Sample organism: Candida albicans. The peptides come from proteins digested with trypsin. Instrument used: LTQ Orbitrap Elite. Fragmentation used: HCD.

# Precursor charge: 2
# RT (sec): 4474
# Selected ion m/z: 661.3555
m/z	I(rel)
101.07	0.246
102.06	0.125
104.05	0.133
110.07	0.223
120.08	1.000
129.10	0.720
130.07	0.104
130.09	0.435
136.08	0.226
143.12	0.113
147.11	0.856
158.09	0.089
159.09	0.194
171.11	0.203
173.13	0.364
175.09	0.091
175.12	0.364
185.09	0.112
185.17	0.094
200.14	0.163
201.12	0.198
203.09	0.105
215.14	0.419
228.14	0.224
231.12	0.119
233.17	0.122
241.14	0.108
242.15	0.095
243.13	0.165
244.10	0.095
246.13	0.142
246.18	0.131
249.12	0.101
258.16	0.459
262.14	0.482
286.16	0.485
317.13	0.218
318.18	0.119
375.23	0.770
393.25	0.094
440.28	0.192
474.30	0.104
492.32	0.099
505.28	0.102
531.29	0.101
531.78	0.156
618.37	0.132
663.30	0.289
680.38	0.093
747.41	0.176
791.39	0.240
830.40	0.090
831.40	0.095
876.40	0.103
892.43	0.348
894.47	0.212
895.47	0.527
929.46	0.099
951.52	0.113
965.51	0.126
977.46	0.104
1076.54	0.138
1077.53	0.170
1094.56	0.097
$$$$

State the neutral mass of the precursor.
1320.696 Da = 2 × (m/z − 1.00728).

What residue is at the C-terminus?
K, lysine.

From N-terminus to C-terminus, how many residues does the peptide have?
11 residues.

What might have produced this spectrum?
LEQTDKDVFVK [very strong]

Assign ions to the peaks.
101.07 imm. Q, 102.06 imm. E, 120.08 imm. F, 129.10 y1-H2O, 130.09 y1-NH3, 147.11 y1, 215.14 a2, 243.13 b2, 246.18 y2, 393.25 y3, 492.32 y4, 531.29 y9-H2O²⁺, 531.78 y9-NH3²⁺, 830.40 b7, 831.40 b7+i, 929.46 b8, 951.52 y8, 1076.54 b9, 1077.53 b9+i

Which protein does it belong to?
protein disulfide-isomerase (PDI1, A0A1D8PR99), residues 406 to 416.

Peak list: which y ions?
y1, y2, y3, y4 and y8.

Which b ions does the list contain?
b2, b7, b8 and b9.